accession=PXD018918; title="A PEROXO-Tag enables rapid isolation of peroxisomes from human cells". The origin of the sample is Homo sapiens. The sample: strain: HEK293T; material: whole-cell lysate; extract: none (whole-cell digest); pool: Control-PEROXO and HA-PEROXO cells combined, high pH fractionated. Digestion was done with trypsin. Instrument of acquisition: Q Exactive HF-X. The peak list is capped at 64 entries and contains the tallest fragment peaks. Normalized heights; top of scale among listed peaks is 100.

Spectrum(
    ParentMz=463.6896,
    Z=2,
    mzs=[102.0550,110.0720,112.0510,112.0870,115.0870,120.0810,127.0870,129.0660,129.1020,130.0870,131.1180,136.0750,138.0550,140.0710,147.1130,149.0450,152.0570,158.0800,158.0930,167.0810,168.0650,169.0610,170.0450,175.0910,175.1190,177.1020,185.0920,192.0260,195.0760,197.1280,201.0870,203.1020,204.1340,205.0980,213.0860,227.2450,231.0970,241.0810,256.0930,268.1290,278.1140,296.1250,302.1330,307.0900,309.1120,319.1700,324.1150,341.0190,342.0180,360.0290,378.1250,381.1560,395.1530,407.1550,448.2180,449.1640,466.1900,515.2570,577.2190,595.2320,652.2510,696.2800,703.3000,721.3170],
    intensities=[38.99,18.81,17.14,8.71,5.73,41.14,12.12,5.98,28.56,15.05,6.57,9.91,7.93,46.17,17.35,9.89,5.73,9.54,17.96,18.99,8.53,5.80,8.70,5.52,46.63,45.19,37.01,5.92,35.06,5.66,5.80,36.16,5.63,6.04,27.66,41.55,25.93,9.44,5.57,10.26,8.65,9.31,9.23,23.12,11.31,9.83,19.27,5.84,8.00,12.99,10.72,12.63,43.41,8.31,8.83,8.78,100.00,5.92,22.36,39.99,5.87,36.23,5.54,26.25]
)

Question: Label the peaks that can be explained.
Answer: 102.0550 a1 | 112.0870 imm. R-NH3 | 158.0930 y1-NH3 | 175.1190 y1 | 201.0870 int. EA | 203.1020 a2 | 213.0860 b2-H2O | 231.0970 b2 | 302.1330 int. TEA | 307.0900 y2-NH3 | 324.1150 y2 | 378.1250 y3-NH3 | 395.1530 y3 | 449.1640 y4-NH3 | 466.1900 y4 | 577.2190 y5-H2O | 595.2320 y5 | 696.2800 y6

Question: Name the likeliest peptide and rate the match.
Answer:
1. ETTEAAC[Methylthio]R (prob. 0.99)

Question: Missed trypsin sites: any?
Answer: Count: 0.

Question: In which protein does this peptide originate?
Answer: Glutathione S-transferase kappa 1 (GSTK1, Q9Y2Q3), residues 170 to 177.

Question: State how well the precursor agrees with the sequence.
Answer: theoretical_mz=463.6890; error=+1.4 ppm.

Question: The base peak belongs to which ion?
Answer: m/z 466.1900 is due to y4, that is, the last 4 residues (AACR), charge 1+.